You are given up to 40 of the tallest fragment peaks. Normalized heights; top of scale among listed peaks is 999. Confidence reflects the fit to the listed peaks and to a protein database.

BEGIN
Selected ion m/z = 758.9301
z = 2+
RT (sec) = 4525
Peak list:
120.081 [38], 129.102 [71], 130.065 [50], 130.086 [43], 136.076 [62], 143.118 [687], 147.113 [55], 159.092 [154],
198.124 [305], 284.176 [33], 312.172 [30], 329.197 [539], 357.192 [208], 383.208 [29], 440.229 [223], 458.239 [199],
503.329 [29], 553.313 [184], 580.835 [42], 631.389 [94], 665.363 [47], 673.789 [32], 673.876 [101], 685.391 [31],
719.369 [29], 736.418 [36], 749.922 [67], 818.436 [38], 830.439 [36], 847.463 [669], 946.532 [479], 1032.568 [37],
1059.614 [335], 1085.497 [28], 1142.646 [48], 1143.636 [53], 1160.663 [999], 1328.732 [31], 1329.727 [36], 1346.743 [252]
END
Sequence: [Carbamidomethyl]-LWTLVSEQSRLK
Probability: 65%
Other contenders: none of these - 35%
Observed mass: 1515.846 Da
Matched peaks: 129.102 -> y1-H2O; 130.086 -> y1-NH3; 143.118 -> a1; 147.113 -> y1; 159.092 -> Imm-W; 329.197 -> a2; 357.192 -> b2; 440.229 -> b3-H2O; 458.239 -> b3; 503.329 -> y4; 553.313 -> b4-H2O; 580.835 -> y10^2+; 631.389 -> y5; 665.363 -> y11-NH3^2+; 673.876 -> y11^2+; 749.922 -> p-H2O^2+; 830.439 -> y7-NH3; 847.463 -> y7; 946.532 -> y8; 1059.614 -> y9; 1142.646 -> y10-H2O; 1143.636 -> y10-NH3; 1160.663 -> y10; 1328.732 -> y11-H2O; 1329.727 -> y11-NH3; 1346.743 -> y11

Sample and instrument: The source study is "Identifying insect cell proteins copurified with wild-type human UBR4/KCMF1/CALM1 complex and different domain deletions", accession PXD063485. The sample was obtained from Trichoplusia ni. The sample: strain: High Five cells; material: purified recombinant human UBR4/KCMF1/CALM1 complex with copurified insect proteins; extract: HisTrap affinity and size-exclusion purification. Cleaved with trypsin. The instrument in this experiment was Orbitrap Exploris 480; ions were fragmented by HCD.